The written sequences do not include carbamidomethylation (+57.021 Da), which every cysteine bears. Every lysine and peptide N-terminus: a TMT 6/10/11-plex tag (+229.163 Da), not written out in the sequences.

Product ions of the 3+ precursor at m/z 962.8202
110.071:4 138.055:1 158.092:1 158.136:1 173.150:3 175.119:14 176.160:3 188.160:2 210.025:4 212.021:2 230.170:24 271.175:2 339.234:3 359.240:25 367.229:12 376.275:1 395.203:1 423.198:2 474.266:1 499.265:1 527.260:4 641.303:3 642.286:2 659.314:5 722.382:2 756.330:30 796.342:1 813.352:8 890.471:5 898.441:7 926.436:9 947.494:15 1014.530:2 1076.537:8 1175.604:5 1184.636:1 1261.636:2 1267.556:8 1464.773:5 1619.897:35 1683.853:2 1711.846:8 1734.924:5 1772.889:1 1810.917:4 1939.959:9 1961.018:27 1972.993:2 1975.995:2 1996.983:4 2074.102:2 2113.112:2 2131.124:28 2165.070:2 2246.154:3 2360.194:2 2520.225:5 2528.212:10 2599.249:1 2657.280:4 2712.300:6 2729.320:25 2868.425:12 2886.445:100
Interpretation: HCNN[+0.9840]GIPEDSKVEGPAFTDAIR (98%)
Precursor error: +0.1 ppm
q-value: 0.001
Source protein: Protein Niban 2 (NIBAN2, Q96TA1)
Organism: Homo sapiens
Residues whose order the peaks leave open: P7-E8, S10-K11, P15-A16, F17-T18
Peaks accounted for: 110.071 -> Imm-H; 158.092 -> y(1)-NH3; 175.119 -> y(1); 230.170 -> whole tag; 271.175 -> y(2)-NH3; 339.234 -> a(1); 359.240 -> y(3); 367.229 -> b(1); 474.266 -> y(4); 499.265 -> a(2); 527.260 -> b(2); 641.303 -> b(3); 722.382 -> y(6); 756.330 -> b(4); 813.352 -> b(5); 890.471 -> y(8); 898.441 -> a(6); 926.436 -> b(6); 947.494 -> y(9); 1076.537 -> y(10); 1175.604 -> y(11); 1267.556 -> b(9); 1619.897 -> y(13); 1683.853 -> a(11); 1711.846 -> b(11); 1734.924 -> y(14); 1810.917 -> b(12); 1939.959 -> b(13); 1961.018 -> y(16); 1996.983 -> b(14); 2074.102 -> y(17); 2113.112 -> y(18)-H2O; 2131.124 -> y(18); 2165.070 -> b(16); 2246.154 -> y(19); 2360.194 -> y(20); 2520.225 -> y(21); 2528.212 -> b(19); 2599.249 -> b(20); 2886.445 -> prec

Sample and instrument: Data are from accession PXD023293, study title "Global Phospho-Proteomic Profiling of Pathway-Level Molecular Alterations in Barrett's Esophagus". Origin (species): Homo sapiens. Sample conditions: material: esophageal biopsy; multiplexed: Barrett's esophagus, paired adjacent normal and non-Barrett's control biopsies. Protein digestion was performed with trypsin. The experiment used Q Exactive HF-X as its mass spectrometer. Fragments with a clear isotope pattern were recalculated as singly charged ions.